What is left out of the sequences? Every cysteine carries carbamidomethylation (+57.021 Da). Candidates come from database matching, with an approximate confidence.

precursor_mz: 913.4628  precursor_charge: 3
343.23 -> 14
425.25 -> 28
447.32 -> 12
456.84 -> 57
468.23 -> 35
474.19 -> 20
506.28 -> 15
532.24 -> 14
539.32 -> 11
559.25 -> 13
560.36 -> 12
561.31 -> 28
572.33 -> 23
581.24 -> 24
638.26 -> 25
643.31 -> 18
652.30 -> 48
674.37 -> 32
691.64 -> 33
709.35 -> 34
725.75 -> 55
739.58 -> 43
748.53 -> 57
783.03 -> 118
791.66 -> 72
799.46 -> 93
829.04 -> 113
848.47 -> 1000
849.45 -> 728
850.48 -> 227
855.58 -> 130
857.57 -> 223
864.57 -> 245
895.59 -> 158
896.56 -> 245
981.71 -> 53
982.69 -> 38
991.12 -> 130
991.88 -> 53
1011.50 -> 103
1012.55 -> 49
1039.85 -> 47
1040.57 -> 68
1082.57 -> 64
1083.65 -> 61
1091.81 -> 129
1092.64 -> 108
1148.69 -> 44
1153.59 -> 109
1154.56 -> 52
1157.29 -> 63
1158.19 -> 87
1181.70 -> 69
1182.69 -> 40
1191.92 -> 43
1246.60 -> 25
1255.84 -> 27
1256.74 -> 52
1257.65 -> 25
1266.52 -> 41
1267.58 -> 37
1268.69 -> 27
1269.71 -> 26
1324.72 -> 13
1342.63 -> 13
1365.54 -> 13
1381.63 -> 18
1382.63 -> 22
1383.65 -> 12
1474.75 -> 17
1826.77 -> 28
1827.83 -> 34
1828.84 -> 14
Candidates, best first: {"HSQDLAFLSMLNDIAAVPATAM(+15.99)PFR(+6.02)": 0.99}
Error: +0.1 ppm | Explained intensity: 26% | Cleavages seen: 13 of 24 | Protein's organism: Homo sapiens | Precursor neutral mass: 2737.367 Da
Ions assigned: y3 +PFR(+6.02) (425.25), y4 +M(+15.99) (572.33), y5 +A (643.31), y9 (1011.50), y10 +A (1082.57), y11 +A (1153.59), y12 +I (1266.52), y13 +D (1381.63), y13 2+ (691.64), y14 2+ +N (748.53), b4 (468.23), b5 +L (581.24), b6 +A (652.30), b7 +F (799.46), b15 2+ (829.04), b16 2+ +A (864.57), b16-H2O 2+ (855.58), b22-H2O 2+ (1148.69), b8-NH3 or y8-NH3 (895.59), y9 13C (1012.55), y11 13C (1154.56), y12 13C (1267.58)

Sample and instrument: Sample organism: Homo sapiens. The digestion used trypsin. Instrument: LTQ Orbitrap Velos. Fragment tolerance: 0.5 m/z.